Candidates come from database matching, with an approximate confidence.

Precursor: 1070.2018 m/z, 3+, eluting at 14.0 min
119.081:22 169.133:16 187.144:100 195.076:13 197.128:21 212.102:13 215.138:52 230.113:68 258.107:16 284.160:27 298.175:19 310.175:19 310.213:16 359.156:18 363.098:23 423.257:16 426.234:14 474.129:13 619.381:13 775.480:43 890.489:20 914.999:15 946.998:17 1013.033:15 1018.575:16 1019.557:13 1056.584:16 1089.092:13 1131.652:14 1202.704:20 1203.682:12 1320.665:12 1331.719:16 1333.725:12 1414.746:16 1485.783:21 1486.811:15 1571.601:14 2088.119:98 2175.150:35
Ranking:
  TLTQESC(cam)DVSPVLTQAM(ox)EALQDRPVLYK	0.90
PTMs: carbamidomethylation on C7 and oxidation on M17; Formula: C137H226N36O48S2; Precursor mass error: +1.4 ppm; Matched intensity: 71%; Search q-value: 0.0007
Marked peaks:
a2	187.144
b2-H2O	197.128
int. TQ-H2O	212.102
b2	215.138
int. TQ	230.113
int. QE	258.107
int. VSP	284.160
b3-H2O	298.175
y2	310.175
int. PVL	310.213
int. TQE	359.156
int. SC(cam)D	363.098
y3	423.257
b4-H2O	426.234
y5	619.381
y6	775.480
y8	1018.575
y9	1131.652
y10	1202.704
y11	1331.719
y18	2088.119
y19	2175.150

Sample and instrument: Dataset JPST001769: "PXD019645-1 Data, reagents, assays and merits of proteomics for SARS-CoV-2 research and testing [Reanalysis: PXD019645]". The protease here was trypsin. The instrument in this experiment was Orbitrap Fusion Lumos.